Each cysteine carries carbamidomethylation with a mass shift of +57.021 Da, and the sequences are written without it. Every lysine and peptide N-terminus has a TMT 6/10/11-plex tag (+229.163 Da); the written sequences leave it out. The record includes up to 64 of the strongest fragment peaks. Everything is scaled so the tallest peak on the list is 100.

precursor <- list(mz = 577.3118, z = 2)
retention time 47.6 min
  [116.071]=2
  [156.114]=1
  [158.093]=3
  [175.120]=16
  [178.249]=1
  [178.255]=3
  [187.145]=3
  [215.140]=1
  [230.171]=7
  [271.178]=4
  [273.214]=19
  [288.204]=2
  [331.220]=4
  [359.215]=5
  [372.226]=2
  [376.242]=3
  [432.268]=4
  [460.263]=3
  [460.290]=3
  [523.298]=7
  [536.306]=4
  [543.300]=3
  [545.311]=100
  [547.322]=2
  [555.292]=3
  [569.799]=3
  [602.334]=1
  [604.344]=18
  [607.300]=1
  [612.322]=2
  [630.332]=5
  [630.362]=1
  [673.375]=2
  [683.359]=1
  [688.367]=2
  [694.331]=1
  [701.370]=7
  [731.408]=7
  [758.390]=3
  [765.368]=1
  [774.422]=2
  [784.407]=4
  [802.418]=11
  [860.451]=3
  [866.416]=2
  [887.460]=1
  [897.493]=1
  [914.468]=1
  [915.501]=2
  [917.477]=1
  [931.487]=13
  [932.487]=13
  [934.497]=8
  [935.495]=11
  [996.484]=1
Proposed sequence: ETM[+15.9949]SATIR, probability 99%
Modified residues: oxidation on M3 | Monoisotopic mass: 1152.6012 Da | Explained intensity: 59% | Bonds covered: 7 of 7 | From protein: Peptidoglycan-binding LysM (Dhaf_2152, B8FS48) | Location: 75-82 | Species: Desulfitobacterium hafniense | Measured neutral mass: 1152.609 Da
Fragment matches: 158.093 (y1-NH3+), 175.120 (y1+), 230.171 (cleaved tag), 271.178 (y2-NH3+), 288.204 (y2+), 331.220 (a1+), 359.215 (b1+), 372.226 (y3-NH3+), 432.268 (a2+), 460.263 (b2+), 460.290 (y4+), 543.300 (b3-CH4SO+), 545.311 (prec-CH4SO++), 547.322 (y5+), 607.300 (b3+), 630.332 (b4-CH4SO+), 630.362 (y6-CH4SO+), 694.331 (b4+), 701.370 (b5-CH4SO+), 731.408 (y7-CH4SO+), 765.368 (b5+), 802.418 (b6-CH4SO+), 866.416 (b6+), 915.501 (b7-CH4SO+)

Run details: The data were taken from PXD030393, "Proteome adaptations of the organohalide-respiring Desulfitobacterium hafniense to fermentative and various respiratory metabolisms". The sample was prepared from Desulfitobacterium hafniense DCB-2. Experimental condition: strain: DCB-2; material: cells; extract: OFF-Gel peptide fraction; fraction: 08. The digestion used trypsin. Instrument: Orbitrap Fusion Lumos, HCD.